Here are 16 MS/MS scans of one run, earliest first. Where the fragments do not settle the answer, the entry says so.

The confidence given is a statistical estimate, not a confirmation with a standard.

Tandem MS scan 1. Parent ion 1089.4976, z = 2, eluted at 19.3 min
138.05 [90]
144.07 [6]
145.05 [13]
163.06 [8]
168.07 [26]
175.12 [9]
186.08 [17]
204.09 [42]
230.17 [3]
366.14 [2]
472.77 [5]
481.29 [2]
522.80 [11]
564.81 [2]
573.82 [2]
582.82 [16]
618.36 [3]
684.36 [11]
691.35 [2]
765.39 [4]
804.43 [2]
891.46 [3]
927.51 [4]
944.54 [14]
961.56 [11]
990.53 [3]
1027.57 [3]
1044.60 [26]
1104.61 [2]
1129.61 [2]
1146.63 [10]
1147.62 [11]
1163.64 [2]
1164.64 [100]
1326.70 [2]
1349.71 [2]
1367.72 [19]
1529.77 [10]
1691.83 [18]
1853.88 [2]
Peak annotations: y1 (175.12), y6 (618.36), ox HexNAc fragment (138.05), ox HexNAc fragment (144.07), ox HexNAc-2H2O (168.07), ox HexNAc-H2O (186.08), ox HexNAc (204.09), ox HexHexNAc (366.14), Y0²⁺ (481.29), Y1²⁺ (582.82), Y2²⁺ (684.36), Y3²⁺ (765.39), Y0 (961.56), Y1 (1164.64), Y2 (1367.72), Y3 (1529.77), Y4 (1691.83), Y5 (1853.88), whole tag (230.17)
Candidate: (+229.16)-N(+1216.42)GSISVR
Certainty: 90%
Not ruled out: -
Order not fixed by the main ion series: G2-V6

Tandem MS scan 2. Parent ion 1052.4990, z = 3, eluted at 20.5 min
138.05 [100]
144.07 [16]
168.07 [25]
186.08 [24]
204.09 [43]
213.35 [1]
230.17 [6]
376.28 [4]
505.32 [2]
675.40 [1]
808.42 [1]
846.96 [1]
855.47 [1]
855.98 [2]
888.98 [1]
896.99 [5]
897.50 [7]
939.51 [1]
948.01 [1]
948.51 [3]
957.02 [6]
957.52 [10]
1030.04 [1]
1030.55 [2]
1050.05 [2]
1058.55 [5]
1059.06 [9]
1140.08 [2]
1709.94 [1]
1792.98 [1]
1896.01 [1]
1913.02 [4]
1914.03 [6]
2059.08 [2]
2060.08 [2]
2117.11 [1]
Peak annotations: y1 (376.28), y2 (505.32), y5 (808.42), b4 (675.40), ox HexNAc fragment (138.05), ox HexNAc fragment (144.07), ox HexNAc-2H2O (168.07), ox HexNAc-H2O (186.08), ox HexNAc (204.09), Y0²⁺ (855.47), Y1²⁺ (957.02), Y1+Fuc²⁺ (1030.04), Y2²⁺ (1058.55), Y0 (1709.94), Y1 (1913.02), Y1+Fuc (2059.08), whole tag (230.17), Y0²⁺ M+1 (855.98), Y1²⁺ M+1 (957.52), Y1+Fuc²⁺ M+1 (1030.55), Y2²⁺ M+1 (1059.06), Y1 M+1 (1914.03), Y1+Fuc M+1 (2060.08)
Candidate: (+229.16)-TSTRN(+1444.53)ISSEEK(+229.16) isolated at M+1
Certainty: 90%
Not ruled out: -
Order not fixed by the main ion series: T1-R4, N5-I6, S7-E9

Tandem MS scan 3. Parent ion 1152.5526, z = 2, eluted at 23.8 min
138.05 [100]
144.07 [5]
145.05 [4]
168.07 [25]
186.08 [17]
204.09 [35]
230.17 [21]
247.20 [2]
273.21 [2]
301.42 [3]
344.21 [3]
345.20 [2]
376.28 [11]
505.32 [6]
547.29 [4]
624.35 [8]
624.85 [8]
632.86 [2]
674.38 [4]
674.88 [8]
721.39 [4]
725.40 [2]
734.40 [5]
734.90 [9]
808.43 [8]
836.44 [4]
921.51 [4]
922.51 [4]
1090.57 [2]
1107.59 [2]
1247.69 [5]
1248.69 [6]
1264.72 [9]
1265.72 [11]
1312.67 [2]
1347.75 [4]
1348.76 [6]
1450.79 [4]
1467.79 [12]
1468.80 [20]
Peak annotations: y1 (376.28), y2 (505.32), y4 (721.39), y5 (808.43), y6 (921.51), b1 (344.21), ox HexNAc fragment (138.05), ox HexNAc fragment (144.07), ox HexNAc-2H2O (168.07), ox HexNAc-H2O (186.08), ox HexNAc (204.09), Y0²⁺ (632.86), Y1²⁺ (734.40), Y0 (1264.72), Y1 (1467.79), whole tag (230.17), y6 M+1 (922.51), Y0 M+1 (1265.72), Y1 M+1 (1468.80)
Candidate: (+229.16)-NISSEEK(+229.16) plus an N-glycan near 1038 Da; its composition is open, taking the precursor as the M+1 isotope peak
Certainty: 90%
Not ruled out: -

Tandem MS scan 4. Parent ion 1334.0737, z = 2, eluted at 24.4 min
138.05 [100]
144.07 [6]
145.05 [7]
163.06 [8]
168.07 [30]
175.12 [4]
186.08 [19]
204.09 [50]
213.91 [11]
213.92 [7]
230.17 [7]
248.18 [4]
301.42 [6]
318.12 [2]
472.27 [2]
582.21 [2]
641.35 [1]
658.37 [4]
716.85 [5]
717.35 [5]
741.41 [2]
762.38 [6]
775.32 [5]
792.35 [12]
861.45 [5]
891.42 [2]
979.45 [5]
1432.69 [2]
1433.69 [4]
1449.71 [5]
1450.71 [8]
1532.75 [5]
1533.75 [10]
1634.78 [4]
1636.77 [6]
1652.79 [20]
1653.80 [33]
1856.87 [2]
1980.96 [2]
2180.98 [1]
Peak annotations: y1 (175.12), y4 (582.21), y6 (792.35), y7 (891.42), b2 (472.27), b4 (658.37), y2-NH3 (318.12), y6-NH3 (775.32), b4-NH3 (641.35), ox HexNAc fragment (138.05), ox HexNAc fragment (144.07), ox HexNAc-2H2O (168.07), ox HexNAc-H2O (186.08), ox HexNAc (204.09), Y0 (1449.71), Y1 (1652.79), whole tag (230.17), Y0 M+1 (1450.71), Y1 M+1 (1653.80)
Candidate: (+229.16)-N(+1216.42)QSVPLSC(+57.02)C(+57.02)R isolated at M+1
Certainty: 90%
Not ruled out: -
Order not fixed by the main ion series: N1-Q2, P5-L6, S7-C9

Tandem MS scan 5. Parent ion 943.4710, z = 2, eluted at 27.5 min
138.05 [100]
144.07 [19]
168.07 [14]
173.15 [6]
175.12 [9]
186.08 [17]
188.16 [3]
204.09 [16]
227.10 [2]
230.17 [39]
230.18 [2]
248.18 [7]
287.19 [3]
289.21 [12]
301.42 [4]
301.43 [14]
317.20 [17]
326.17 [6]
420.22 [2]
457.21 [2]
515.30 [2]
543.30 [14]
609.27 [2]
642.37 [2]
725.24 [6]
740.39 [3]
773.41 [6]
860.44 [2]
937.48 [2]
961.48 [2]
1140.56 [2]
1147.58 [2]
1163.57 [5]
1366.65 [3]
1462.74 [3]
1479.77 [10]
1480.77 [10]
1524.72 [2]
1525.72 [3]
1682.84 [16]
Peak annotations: y1 (175.12), y4 (420.22), y9 (937.48), y11 (1163.57), b1 (317.20), b3 (543.30), b4 (642.37), b5 (773.41), b6 (860.44), b7 (961.48), b9 (1147.58), a1 (289.21), a3 (515.30), ox HexNAc fragment (138.05), ox HexNAc fragment (144.07), ox HexNAc-2H2O (168.07), ox HexNAc-H2O (186.08), ox HexNAc (204.09), Y0²⁺ (740.39), Y0 (1479.77), Y1 (1682.84), internal PE (227.10), internal PEV (326.17), internal PEVM (457.21), whole tag (230.17), Y0 M+1 (1480.77)
Candidate: (+229.16)-SPEVMSTVSGTR with O-linked sugar of composition HexNAc2 (+406.159 Da) (unlocalised)
Certainty: 90%
Not ruled out: -

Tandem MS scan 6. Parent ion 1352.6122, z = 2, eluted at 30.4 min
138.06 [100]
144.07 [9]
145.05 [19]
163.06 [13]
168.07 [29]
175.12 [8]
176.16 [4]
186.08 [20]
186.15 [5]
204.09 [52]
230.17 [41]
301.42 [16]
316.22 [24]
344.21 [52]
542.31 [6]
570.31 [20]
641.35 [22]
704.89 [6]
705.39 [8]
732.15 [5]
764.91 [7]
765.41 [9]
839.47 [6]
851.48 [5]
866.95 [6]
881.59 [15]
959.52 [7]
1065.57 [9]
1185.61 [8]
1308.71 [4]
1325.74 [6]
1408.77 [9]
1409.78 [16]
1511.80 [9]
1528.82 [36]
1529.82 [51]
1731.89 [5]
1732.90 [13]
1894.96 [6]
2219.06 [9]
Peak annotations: y1 (175.12), b1 (344.21), b3 (570.31), b4 (641.35), b6 (851.48), a1 (316.22), a3 (542.31), ox HexNAc fragment (138.06), ox HexNAc fragment (144.07), ox HexNAc-2H2O (168.07), ox HexNAc-H2O (186.08), ox HexNAc (204.09), Y1²⁺ (764.91), Y0 (1325.74), Y1 (1528.82), Y2 (1731.89), whole tag (230.17), Y1²⁺ M+1 (765.41), Y1 M+1 (1529.82)
Candidate: (+229.16)-NPEAPLN(+1378.48)VSR
Certainty: 90%
Not ruled out: -
Order not fixed by the main ion series: P2-E3, P5-L6, N7-S9

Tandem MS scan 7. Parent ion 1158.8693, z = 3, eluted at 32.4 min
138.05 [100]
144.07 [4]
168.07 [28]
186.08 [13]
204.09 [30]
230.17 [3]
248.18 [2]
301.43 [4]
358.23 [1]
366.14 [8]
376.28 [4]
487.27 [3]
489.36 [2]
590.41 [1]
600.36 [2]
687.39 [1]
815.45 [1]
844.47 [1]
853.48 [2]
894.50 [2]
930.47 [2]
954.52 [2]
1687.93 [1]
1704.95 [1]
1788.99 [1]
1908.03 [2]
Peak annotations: y1 (376.28), y2 (489.36), y3 (590.41), b1 (358.23), b2 (487.27), b3 (600.36), b4 (687.39), b5 (815.45), b6 (930.47), ox HexNAc fragment (138.05), ox HexNAc fragment (144.07), ox HexNAc-2H2O (168.07), ox HexNAc-H2O (186.08), ox HexNAc (204.09), ox HexHexNAc (366.14), Y1²⁺ (954.52), Y0 (1704.95), Y1 (1908.03), whole tag (230.17)
Candidate: (+229.16)-QELSQDNATLK(+229.16) with an N-glycan of about 1769 Da, composition not settled, taking the precursor as the M+1 isotope peak
Certainty: 90%
Not ruled out: -

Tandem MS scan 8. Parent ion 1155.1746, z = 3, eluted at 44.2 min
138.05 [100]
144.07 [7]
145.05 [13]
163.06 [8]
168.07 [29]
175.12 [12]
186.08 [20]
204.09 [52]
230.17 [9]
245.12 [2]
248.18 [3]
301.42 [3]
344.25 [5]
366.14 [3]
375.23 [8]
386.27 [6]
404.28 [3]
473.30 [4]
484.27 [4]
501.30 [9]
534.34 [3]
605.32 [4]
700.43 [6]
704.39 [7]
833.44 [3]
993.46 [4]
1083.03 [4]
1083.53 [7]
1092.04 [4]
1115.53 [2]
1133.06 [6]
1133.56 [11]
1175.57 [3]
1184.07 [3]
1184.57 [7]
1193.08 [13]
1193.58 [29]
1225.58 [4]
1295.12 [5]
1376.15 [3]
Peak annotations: none made
Candidate: no confident match

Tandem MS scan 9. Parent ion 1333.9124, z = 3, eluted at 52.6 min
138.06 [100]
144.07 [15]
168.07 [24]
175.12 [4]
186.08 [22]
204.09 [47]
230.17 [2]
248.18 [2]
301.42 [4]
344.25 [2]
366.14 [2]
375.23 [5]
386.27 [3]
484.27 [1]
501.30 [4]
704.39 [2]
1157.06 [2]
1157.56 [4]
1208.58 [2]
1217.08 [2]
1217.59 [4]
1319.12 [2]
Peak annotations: none made
Candidate: no confident match

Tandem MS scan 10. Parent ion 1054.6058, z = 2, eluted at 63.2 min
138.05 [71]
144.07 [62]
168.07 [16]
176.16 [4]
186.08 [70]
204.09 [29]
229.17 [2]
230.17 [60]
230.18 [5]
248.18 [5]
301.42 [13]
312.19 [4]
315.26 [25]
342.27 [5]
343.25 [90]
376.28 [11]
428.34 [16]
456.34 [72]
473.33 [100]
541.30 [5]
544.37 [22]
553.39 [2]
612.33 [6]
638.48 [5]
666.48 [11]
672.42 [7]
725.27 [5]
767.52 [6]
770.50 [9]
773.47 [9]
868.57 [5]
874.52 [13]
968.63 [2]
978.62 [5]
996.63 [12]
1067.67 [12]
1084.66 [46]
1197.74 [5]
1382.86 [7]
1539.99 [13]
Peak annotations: y1 (376.28), y2 (473.33), y3 (544.37), y4 (672.42), y5 (773.47), y6 (874.52), y8 (1084.66), y9 (1197.74), b1 (343.25), b2 (456.34), b3 (553.39), b4 (666.48), b5 (767.52), b6 (868.57), b7 (996.63), b8 (1067.67), b7-H2O (978.62), a1 (315.26), a2 (428.34), a4 (638.48), a7 (968.63), ox HexNAc fragment (138.05), ox HexNAc fragment (144.07), ox HexNAc-2H2O (168.07), ox HexNAc-H2O (186.08), ox HexNAc (204.09), Y0²⁺ (770.50), Y0 (1539.99), internal PLT (312.19), internal PLTTQ (541.30), internal PLTTQA (612.33), whole tag (230.17)
Candidate: (+229.16)-LIPLTTQAPK(+229.16) + O-linked sugar of composition HexNAc2Hex1 (+568.212 Da) (site open)
Certainty: 90%
Not ruled out: -

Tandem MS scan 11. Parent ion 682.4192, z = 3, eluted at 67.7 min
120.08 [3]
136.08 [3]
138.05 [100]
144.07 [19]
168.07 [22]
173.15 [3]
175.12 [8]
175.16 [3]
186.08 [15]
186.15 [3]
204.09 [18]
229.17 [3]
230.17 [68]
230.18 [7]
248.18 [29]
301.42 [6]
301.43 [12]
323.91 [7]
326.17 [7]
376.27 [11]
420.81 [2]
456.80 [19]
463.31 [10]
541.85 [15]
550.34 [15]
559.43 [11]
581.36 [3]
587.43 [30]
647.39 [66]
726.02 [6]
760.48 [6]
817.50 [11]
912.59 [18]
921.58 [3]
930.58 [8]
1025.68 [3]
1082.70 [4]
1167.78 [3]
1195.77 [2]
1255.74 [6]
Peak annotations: y1 (376.27), y2 (463.31), y3 (550.34), y4 (647.39), y5 (760.48), y6 (817.50), y7 (930.58), y10 (1255.74), b1 (587.43), b4 (912.59), b4²⁺ (456.80), b5 (1025.68), b6 (1082.70), b6²⁺ (541.85), b7 (1195.77), a1 (559.43), a7 (1167.78), ox HexNAc fragment (138.05), ox HexNAc fragment (144.07), ox HexNAc-2H2O (168.07), ox HexNAc-H2O (186.08), ox HexNAc (204.09), Y0²⁺ (921.58), internal PLD (326.17), whole tag (230.17)
Candidate: (+229.16)-K(+229.16)PLDIGLPSSK(+229.16) + O-linked sugar of composition HexNAc1 (+203.079 Da) (site open)
Certainty: 90%
Not ruled out: -

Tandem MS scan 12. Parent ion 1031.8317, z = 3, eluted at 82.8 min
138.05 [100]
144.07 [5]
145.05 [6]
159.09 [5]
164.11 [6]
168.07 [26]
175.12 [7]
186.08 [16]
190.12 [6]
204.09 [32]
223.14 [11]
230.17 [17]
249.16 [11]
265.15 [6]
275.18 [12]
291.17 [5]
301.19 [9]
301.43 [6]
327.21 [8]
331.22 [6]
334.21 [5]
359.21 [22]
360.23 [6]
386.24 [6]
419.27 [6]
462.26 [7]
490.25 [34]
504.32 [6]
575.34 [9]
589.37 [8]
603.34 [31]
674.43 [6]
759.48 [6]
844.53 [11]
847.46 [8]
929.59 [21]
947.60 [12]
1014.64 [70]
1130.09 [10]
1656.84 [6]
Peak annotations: none made
Candidate: unknown

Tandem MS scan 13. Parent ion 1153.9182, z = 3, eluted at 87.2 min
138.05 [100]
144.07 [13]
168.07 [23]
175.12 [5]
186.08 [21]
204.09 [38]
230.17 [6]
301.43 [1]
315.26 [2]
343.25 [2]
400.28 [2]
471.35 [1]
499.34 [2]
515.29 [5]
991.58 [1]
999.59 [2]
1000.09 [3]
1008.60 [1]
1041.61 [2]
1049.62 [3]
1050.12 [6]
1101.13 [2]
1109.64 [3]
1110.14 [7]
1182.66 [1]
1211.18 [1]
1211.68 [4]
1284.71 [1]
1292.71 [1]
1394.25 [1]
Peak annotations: y1 (175.12), y5 (515.29), b1 (343.25), b2 (400.28), b3 (499.34), a1 (315.26), a3 (471.35), ox HexNAc fragment (138.05), ox HexNAc fragment (144.07), ox HexNAc-2H2O (168.07), ox HexNAc-H2O (186.08), ox HexNAc (204.09), Y1²⁺ (1109.64), Y1+Fuc²⁺ (1182.66), Y2²⁺ (1211.18), whole tag (230.17), Y1²⁺ M+1 (1110.14)
Candidate: (+229.16)-LGVTN(+1444.53)ASLVLFRPGSVR
Certainty: 90%
Not ruled out: -
Order not fixed by the main ion series: T4-R12, P13-V16

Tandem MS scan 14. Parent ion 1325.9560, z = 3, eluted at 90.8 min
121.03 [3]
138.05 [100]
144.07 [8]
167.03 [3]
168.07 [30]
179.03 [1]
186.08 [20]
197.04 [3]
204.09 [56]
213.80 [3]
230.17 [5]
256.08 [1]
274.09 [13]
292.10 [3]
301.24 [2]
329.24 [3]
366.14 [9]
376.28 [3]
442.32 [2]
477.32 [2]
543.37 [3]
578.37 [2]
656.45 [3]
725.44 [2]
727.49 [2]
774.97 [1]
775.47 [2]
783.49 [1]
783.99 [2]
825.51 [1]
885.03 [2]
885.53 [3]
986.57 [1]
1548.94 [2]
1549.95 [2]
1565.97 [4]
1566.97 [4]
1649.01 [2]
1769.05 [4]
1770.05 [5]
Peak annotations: y1 (376.28), y2 (477.32), y3 (578.37), y4 (725.44), b1 (329.24), b2 (442.32), b3 (543.37), b4 (656.45), b5 (727.49), a1 (301.24), ox HexNAc fragment (138.05), ox HexNAc fragment (144.07), ox HexNAc-2H2O (168.07), ox HexNAc-H2O (186.08), ox HexNAc (204.09), ox NeuAc-H2O (274.09), ox NeuAc (292.10), ox HexHexNAc (366.14), Y0²⁺ (783.49), Y1²⁺ (885.03), Y2²⁺ (986.57), Y0 (1565.97), Y1 (1769.05), whole tag (230.17), Y0²⁺ M+1 (783.99), Y1²⁺ M+1 (885.53), Y0 M+1 (1566.97), Y1 M+1 (1770.05)
Candidate: (+229.16)-VLTLANFTTK(+229.16) carrying about 2409 Da of N-glycan of unsettled composition, taking the precursor as the M+1 isotope peak
Certainty: 90%
Not ruled out: -

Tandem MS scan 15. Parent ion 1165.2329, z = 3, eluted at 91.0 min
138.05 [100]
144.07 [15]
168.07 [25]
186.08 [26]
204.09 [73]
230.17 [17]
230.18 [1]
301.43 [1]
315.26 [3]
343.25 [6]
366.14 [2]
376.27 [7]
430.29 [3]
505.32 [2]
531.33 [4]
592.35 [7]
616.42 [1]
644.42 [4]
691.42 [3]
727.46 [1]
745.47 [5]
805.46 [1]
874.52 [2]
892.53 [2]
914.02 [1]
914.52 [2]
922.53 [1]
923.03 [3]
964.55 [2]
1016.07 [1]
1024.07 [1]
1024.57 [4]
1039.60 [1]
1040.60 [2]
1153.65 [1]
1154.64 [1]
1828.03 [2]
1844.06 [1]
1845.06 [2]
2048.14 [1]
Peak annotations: y1 (376.27), y2 (505.32), y3 (592.35), y4 (691.42), y5 (805.46), b1 (343.25), b2 (430.29), b3 (531.33), b4 (644.42), b5 (745.47), b6 (892.53), b7 (1039.60), b8 (1153.65), b5-H2O (727.46), b6-H2O (874.52), a1 (315.26), a4 (616.42), ox HexNAc fragment (138.05), ox HexNAc fragment (144.07), ox HexNAc-2H2O (168.07), ox HexNAc-H2O (186.08), ox HexNAc (204.09), ox HexHexNAc (366.14), Y0²⁺ (922.53), Y1²⁺ (1024.07), Y0 (1844.06), whole tag (230.17), b8 M+1 (1154.64), Y0 M+1 (1845.06)
Candidate: (+229.16)-ISTLTFFNVSEK(+229.16) with an N-glycan of about 1648 Da, composition not settled, taking the precursor as the M+2 isotope peak
Certainty: 90%
Not ruled out: -

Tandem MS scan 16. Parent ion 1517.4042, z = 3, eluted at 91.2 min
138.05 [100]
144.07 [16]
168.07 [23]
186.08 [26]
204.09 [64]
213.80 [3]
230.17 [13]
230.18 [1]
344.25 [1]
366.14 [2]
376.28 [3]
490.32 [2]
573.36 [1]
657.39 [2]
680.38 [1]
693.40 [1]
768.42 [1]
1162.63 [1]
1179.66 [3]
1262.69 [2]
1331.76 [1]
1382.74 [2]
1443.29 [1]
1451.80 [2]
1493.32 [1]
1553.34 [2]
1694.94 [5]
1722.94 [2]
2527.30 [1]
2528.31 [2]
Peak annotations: none made
Candidate: unassigned

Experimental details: Source organism: Mus musculus. The sample: run type: fraction series; material: hippocampus; time: 12 months of age; extract: RIPA-insoluble fraction (8 M urea, 2% SDS); tmt mix: wild type and N40K transgenic; fraction: 28. The proteins were cleaved with trypsin. The fragmentation method was HCD, and the measurements were made on Q Exactive HF.